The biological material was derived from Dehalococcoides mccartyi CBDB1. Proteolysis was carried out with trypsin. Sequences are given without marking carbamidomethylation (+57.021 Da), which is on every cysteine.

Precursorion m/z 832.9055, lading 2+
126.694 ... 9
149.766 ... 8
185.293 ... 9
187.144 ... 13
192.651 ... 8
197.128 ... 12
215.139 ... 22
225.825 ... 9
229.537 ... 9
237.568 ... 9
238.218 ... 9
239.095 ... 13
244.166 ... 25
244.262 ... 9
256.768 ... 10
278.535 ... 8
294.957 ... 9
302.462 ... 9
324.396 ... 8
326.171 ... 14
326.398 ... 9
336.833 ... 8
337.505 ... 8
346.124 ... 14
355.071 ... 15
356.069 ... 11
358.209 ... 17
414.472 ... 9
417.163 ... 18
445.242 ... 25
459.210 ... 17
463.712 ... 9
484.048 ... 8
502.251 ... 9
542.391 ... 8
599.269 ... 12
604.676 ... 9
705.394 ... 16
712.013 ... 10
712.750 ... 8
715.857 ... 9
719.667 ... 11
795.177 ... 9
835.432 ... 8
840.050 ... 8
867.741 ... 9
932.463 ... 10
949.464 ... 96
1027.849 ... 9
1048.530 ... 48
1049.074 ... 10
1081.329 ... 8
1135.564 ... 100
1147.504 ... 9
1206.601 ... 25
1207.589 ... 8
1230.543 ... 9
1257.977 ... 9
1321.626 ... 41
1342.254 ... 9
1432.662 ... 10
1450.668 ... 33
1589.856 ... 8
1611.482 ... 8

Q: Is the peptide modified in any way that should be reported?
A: Negative.

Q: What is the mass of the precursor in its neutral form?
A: 1663.796 Da, which is the difference m/z − 1.00728 multiplied by 2.

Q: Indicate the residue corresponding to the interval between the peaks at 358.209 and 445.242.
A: The gap equals 87.033 and corresponds to serine (S), which has a residue mass of 87.032.

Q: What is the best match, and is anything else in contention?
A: LTEDASVDEFLSNPK
Assignment confidence: 99%

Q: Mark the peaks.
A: a2 (187.144); b2-H2O (197.128); b2 (215.139); y2 (244.166); b3-H2O (326.171); int. TED (346.124); y3 (358.209); int. TEDA (417.163); y4 (445.242); b4 (459.210); b6-H2O (599.269); y6 (705.394); y8 (949.464); y9 (1048.530); y10 (1135.564); y11 (1206.601); y12 (1321.626); y13-H2O (1432.662); y13 (1450.668)

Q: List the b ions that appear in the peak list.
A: b2 and b4.